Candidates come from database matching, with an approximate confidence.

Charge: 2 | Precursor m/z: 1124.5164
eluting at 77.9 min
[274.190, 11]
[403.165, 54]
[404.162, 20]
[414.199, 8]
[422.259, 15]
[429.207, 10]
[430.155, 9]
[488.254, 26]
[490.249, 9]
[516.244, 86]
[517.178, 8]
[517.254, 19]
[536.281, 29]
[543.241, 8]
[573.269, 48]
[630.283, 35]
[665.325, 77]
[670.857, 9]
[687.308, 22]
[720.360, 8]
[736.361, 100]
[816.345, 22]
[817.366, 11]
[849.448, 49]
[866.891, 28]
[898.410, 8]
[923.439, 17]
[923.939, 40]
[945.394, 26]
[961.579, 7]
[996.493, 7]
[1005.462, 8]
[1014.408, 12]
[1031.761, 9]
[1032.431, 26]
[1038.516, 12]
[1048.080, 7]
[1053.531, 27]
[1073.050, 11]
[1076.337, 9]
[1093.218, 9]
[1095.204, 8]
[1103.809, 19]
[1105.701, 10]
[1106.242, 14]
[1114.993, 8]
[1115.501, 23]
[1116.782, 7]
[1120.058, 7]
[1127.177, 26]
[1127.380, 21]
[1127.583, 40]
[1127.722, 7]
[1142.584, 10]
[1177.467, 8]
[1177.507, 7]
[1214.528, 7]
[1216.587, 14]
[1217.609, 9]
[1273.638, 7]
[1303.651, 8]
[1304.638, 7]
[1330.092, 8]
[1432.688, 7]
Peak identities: 274.19 (y2) | 536.28 (y4) | 665.33 (y5) | 736.36 (y6) | 849.45 (y7) | 1053.53 (y9) | 1216.59 (y10) | 1303.65 (y11) | 1432.69 (y12) | 866.89 (y16^2) | 923.44 (y17^2) | 403.17 (b3) | 516.24 (b4) | 573.27 (b5) | 630.28 (b6) | 687.31 (b7) | 816.35 (b8) | 945.39 (b9) | 1032.43 (b10) | 1014.41 (b10-H2O) | 1177.47 (b11-H2O) | 1115.50 (parent-H2O^2)
Hits:
- [Gln->pyro-Glu]-QQYIGGGEESYGFLAEDFVR (prob. 99%)
PTMs: cyclisation to pyroglutamate on the N-terminus | Precursor error: +2.8 ppm | Matched intensity: 59% | Bond coverage: 14 of 19 | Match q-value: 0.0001 | Measured neutral mass: 2247.018 Da | Residues the ladder does not order: Q1-Y3, G12-F13, D17-F18, V19-R20

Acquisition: Protease for the digest: trypsin. Data acquired on timsTOF Pro.